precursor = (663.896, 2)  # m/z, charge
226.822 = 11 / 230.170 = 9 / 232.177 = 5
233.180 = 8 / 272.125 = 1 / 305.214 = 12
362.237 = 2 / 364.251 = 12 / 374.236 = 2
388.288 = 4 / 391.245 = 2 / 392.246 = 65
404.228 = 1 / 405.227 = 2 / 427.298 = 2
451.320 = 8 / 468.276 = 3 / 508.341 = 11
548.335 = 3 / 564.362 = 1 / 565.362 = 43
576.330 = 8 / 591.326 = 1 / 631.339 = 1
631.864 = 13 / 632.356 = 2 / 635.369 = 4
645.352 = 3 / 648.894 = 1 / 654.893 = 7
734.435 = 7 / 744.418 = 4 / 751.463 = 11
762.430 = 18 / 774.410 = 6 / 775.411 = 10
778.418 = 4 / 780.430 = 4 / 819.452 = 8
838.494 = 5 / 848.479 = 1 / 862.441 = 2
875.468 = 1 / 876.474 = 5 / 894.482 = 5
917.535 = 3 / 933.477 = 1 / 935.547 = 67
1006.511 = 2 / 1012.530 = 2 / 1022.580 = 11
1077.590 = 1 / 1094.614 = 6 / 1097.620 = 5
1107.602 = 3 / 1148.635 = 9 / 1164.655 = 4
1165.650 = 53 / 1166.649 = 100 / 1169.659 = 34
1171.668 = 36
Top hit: [TMTpro]-SPSSVGGK[TMTpro] (almost certain, 99%)
Mods: a TMTpro tag on the N-terminus and a TMTpro tag on K8; Elemental formula: C45[13C]14H101N11[15N]4O18; Calculated monoisotopic mass: 1325.7800 Da; Intensity explained: 45%; Bond coverage: 6 of 7; Observed mass: 1325.777 Da
Assigned peaks:
226.822 = 11 = unknown / 230.170 = 9 = unknown / 232.177 = 5 = unknown
233.180 = 8 = unknown / 272.125 = 1 = internal PSS / 305.214 = 12 = tag ion
362.237 = 2 = unknown / 364.251 = 12 = a1 / 374.236 = 2 = unknown
388.288 = 4 = unknown / 391.245 = 2 = unknown / 392.246 = 65 = b1
404.228 = 1 = unknown / 405.227 = 2 = unknown / 427.298 = 2 = unknown
451.320 = 8 = y1 / 468.276 = 3 = y7(2+) / 508.341 = 11 = y2
548.335 = 3 = a3 / 564.362 = 1 = unknown / 565.362 = 43 = y3
576.330 = 8 = b3 / 591.326 = 1 = unknown / 631.339 = 1 = unknown
631.864 = 13 = unknown / 632.356 = 2 = unknown / 635.369 = 4 = unknown
645.352 = 3 = b4-H2O / 648.894 = 1 = unknown / 654.893 = 7 = parent-H2O(2+)
734.435 = 7 = y5-NH3 / 744.418 = 4 = b5-H2O / 751.463 = 11 = y5
762.430 = 18 = b5 / 774.410 = 6 = unknown / 775.411 = 10 = unknown
778.418 = 4 = unknown / 780.430 = 4 = unknown / 819.452 = 8 = b6
838.494 = 5 = y6 / 848.479 = 1 = a7 / 862.441 = 2 = unknown
875.468 = 1 = unknown / 876.474 = 5 = b7 / 894.482 = 5 = unknown
917.535 = 3 = y7-H2O / 933.477 = 1 = unknown / 935.547 = 67 = y7
1006.511 = 2 = unknown / 1012.530 = 2 = unknown / 1022.580 = 11 = unknown
1077.590 = 1 = unknown / 1094.614 = 6 = unknown / 1097.620 = 5 = unknown
1107.602 = 3 = unknown / 1148.635 = 9 = unknown / 1164.655 = 4 = unknown
1165.650 = 53 = unknown / 1166.649 = 100 = unknown / 1169.659 = 34 = unknown
1171.668 = 36 = unknown

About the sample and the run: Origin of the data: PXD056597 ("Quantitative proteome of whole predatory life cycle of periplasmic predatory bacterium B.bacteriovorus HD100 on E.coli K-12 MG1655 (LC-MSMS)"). Biological source: Bdellovibrio bacteriovorus HD100. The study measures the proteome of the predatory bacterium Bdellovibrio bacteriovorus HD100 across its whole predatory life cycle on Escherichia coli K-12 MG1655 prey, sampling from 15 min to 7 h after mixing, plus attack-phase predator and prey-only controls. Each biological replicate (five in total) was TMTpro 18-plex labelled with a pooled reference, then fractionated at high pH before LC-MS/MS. Recorded for this sample: strain: HD100 and K-12 MG1655; material: cell pellet; genotype: wild type; medium: Ca/HEPES buffer. The digestion used trypsin. Spectra from Orbitrap Fusion Lumos.